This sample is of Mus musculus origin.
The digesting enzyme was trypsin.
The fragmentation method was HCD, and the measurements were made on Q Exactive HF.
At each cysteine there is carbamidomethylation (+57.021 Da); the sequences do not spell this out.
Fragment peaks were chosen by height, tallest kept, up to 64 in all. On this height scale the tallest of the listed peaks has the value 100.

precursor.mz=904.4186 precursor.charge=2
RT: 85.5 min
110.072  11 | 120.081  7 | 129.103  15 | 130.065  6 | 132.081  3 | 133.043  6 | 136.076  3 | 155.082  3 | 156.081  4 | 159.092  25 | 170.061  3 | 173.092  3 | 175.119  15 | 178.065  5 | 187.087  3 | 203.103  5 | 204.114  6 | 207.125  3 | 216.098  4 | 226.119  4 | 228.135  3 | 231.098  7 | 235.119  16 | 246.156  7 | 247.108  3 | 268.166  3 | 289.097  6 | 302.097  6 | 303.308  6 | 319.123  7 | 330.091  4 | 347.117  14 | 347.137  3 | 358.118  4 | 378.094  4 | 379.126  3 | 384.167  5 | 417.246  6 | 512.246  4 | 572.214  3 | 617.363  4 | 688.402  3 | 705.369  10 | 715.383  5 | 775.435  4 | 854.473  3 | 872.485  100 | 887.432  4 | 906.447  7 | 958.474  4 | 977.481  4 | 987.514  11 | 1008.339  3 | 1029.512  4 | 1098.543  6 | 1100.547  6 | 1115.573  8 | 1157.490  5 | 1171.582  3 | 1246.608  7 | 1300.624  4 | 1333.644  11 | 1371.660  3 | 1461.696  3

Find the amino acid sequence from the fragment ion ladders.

The precursor's neutral mass is 1806.823 Da, given m/z 904.4186 and charge 2+.

y series, C-terminal residue first, counted from water plus a proton (19.018):
y1 175.119: +156.101 = R
y3 417.246: +242.127 = a gap (could be E + L/I, or K + N, in either order)
y5 617.363: +200.117 = a gap (could be L/I + S, or T + V, in either order)
y6 688.402: +71.039 = A
y7 775.435: +87.033 = S
y8 872.485: +97.050 = P
y9 987.514: +115.029 = D
y10 1115.573: +128.059 = Q
y11 1246.608: +131.035 = M
y12 1333.644: +87.036 = S
y13 1461.696: +128.052 = Q
From the final y ion to the full peptide (MH+): 346.13 = residues left unassigned

What the steps support is [346.13]QSMQDPSA[200.117][242.127]R; they leave the rest open.

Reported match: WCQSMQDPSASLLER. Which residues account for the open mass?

The gap of 346.13 is WC(cam), calculated 346.110.
The gap of 200.117 is SL, calculated 200.116.
The gap of 242.127 is LE, calculated 242.127.
Total: 1806.803 Da calculated, 1806.823 Da from the precursor.

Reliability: probable
Peak assignments: [(175.119, "y1"), (417.246, "y3"), (617.363, "y5"), (688.402, "y6"), (775.435, "y7"), (872.485, "y8"), (987.514, "y9"), (1115.573, "y10"), (1246.608, "y11"), (1333.644, "y12"), (1461.696, "y13"), (347.117, "b2"), (854.473, "y8-H2O"), (1098.543, "y10-NH3"), (319.123, "a2"), (216.098, "int QS"), (289.097, "int CQ"), (347.137, "int QSM"), (133.043, "immonium C(cam)"), (159.092, "immonium W")]